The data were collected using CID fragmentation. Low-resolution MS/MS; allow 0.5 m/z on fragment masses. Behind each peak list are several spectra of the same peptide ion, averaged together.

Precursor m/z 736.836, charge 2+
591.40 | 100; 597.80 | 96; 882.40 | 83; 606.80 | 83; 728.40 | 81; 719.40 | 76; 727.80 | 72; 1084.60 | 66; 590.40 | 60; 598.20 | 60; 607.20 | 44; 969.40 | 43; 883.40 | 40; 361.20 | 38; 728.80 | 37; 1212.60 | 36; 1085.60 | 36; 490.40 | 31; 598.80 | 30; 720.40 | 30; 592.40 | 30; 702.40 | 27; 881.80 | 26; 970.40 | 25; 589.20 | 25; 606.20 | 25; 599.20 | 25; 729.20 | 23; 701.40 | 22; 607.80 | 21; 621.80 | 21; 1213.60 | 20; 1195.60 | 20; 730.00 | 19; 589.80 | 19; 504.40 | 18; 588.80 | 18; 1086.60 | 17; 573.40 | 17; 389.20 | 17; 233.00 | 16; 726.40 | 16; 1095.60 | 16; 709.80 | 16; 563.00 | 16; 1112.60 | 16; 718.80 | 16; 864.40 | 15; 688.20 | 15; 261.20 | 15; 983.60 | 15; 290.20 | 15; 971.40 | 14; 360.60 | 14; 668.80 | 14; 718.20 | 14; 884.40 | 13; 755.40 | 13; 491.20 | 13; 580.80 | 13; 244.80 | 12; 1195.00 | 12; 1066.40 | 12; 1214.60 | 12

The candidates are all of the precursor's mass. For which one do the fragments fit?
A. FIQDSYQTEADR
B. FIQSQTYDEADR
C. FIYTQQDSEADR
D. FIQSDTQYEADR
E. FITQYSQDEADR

A fits best.

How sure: very high
Identified fragments: y5 or b5 591.40 | y7 882.40 | y10++ 606.80 | y6 719.40 | precursor-H2O++ 727.80 | y9 1084.60 | y8 969.40 | y7 iso1 883.40 | y3 or a3 361.20 | y10 1212.60 | y9 iso1 1085.60 | y4 490.40 | y6 iso1 720.40 | y6-NH3 702.40 | y8 iso1 970.40 | y6-H2O 701.40 | y10 iso1 1213.60 | y10-NH3 1195.60 | b4 504.40 | b5-H2O or y5-H2O 573.40 | b3 389.20 | b9-NH3 1095.60 | b9 1112.60 | b7-H2O or y7-H2O 864.40 | b2 261.20 | b8 983.60 | y2 290.20 | y4 iso1 491.20